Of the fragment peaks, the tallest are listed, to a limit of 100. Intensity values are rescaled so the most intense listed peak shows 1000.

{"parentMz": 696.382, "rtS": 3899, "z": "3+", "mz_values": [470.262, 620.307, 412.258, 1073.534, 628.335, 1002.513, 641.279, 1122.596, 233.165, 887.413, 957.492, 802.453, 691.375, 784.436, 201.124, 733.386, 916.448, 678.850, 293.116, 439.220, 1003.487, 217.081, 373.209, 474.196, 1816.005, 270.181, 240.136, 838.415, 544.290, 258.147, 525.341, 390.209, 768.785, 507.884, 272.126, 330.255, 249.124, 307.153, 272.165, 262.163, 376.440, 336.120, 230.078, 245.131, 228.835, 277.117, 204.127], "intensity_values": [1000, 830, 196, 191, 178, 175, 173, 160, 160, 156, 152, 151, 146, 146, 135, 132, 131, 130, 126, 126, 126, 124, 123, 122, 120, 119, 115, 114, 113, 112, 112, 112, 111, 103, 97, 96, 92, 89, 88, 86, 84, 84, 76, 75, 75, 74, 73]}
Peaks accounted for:
m/z 373.209: y3+ +PEK
m/z 470.262: y4+ +P
m/z 628.335: y6+ +GT
m/z 1073.534: y10+
m/z 412.258: b4+
m/z 525.341: b5+ +I
m/z 802.453: b7+ +YN
m/z 258.147: y2-H2O+
m/z 784.436: b7-H2O+
Possible peptides:
1. QIAVIYNIVATC[Carbamidomethyl]LGTPPEK, strong
Modified residues: carbamidomethylation on C12 | Elemental formula: C94H155N23O28S | Monoisotopic mass: 2086.1133 Da | Matched intensity: 30% | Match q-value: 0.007 | Measured neutral mass: 2086.124 Da | Order not shown by the fragments: Q1-V4, Y6-N7, I8-V9, A10-L13, G14-T15, P17-K19

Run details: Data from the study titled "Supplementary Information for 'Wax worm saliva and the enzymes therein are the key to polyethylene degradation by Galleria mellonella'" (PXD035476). Species sampled: Galleria mellonella. Experimental condition: material: saliva; time: larva; medium: beeswax. Cleaved with trypsin. Measured on Q Exactive HF.